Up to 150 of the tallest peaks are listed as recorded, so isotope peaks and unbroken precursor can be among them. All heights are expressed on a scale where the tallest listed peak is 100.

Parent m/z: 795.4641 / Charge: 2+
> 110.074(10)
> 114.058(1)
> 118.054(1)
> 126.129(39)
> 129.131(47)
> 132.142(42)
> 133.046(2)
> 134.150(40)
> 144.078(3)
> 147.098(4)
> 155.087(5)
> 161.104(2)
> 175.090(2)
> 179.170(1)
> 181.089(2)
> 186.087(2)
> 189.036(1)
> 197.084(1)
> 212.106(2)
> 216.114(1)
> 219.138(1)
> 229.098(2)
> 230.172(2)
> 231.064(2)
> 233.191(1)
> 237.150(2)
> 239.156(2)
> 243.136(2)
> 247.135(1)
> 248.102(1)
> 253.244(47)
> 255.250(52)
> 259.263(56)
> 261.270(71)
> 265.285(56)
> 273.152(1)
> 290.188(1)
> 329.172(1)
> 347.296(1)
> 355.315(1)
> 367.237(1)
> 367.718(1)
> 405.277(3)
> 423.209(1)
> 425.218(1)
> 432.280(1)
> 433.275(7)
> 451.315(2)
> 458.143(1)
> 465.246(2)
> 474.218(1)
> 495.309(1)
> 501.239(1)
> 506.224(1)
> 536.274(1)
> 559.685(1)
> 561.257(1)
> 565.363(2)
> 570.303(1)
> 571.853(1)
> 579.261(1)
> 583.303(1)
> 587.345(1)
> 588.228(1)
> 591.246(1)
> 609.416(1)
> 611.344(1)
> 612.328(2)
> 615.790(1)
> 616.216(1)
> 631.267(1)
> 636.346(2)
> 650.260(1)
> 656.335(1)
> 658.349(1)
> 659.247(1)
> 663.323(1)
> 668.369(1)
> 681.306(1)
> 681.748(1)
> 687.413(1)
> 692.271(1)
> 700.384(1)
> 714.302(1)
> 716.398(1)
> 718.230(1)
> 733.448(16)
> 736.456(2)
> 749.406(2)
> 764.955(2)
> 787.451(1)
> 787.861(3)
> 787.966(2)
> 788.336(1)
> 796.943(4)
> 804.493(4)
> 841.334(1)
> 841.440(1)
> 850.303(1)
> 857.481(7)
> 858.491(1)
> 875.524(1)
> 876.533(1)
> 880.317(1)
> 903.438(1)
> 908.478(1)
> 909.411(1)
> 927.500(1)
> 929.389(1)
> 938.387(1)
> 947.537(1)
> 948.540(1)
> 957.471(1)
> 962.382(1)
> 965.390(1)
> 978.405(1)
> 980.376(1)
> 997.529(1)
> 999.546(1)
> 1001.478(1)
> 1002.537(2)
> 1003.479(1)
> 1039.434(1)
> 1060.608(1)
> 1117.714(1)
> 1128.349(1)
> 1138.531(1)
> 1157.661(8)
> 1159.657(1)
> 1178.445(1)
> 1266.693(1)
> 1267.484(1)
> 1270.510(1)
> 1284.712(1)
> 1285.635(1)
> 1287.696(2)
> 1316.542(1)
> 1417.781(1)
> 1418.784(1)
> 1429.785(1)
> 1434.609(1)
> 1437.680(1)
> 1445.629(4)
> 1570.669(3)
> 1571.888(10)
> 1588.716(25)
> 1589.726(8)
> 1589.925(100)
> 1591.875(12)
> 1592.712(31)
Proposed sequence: [TMTpro]-QPGGAAAPAGGK[TMTpro] (confidence 0.90)
Mods: a TMTpro tag on the N-terminus and a TMTpro tag on K12
Molecular formula: C57[13C]14H118N16[15N]4O20
Monoisotopic mass: 1588.9182 Da
Cleavages seen: 8 of 11
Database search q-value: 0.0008
Precursor neutral mass: 1588.914 Da
Interpreted peaks:
126.129 → reporter
129.131 → reporter
132.142 → reporter
134.150 → reporter
405.277 → a1
433.275 → b1
451.315 → y1
565.363 → y3
587.345 → b3
733.448 → y5
787.451 → y6-NH3
804.493 → y6
857.481 → b7
858.491 → b7 M+1
875.524 → y7
876.533 → y7 M+1
1060.608 → y10
1157.661 → y11
1589.925 → precursor

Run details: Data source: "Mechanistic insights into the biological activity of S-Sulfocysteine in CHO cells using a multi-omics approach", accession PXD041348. organism=Cricetulus griseus. Sample conditions: run type: fraction series; strain: CHO-K1 GS; material: cells; extract: tryptic peptides, high pH reversed-phase fraction; fraction: fraction 3. Digest: trypsin. Measured on timsTOF Pro.